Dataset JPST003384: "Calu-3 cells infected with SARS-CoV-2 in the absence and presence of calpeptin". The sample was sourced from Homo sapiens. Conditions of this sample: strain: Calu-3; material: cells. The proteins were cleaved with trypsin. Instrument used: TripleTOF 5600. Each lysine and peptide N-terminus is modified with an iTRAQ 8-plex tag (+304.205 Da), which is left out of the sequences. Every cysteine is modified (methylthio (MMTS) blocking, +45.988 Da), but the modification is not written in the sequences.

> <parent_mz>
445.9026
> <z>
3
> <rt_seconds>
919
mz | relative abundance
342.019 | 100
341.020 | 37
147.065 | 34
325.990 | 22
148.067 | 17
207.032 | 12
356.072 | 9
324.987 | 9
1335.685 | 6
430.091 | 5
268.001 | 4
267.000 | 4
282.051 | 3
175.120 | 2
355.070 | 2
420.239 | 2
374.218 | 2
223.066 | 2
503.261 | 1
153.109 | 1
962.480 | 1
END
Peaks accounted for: 175.120 (y1), 374.218 (y3), 420.239 (b1), 503.261 (y4), 962.480 (b5)
Sequences that fit:
- DRQEEAQR, 90%
Formula: C46[13C]7H90N19[15N]O20
Calculated monoisotopic mass: 1334.6845 Da
Intensity explained: 3%
Bonds covered: 4 of 7
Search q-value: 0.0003
Source protein: Ubiquitin carboxyl-terminal hydrolase 8 (USP8, P40818)
Protein positions: 126-133
Precursor neutral mass: 1334.686 Da
Order not shown by the fragments: R2-E4, A6-Q7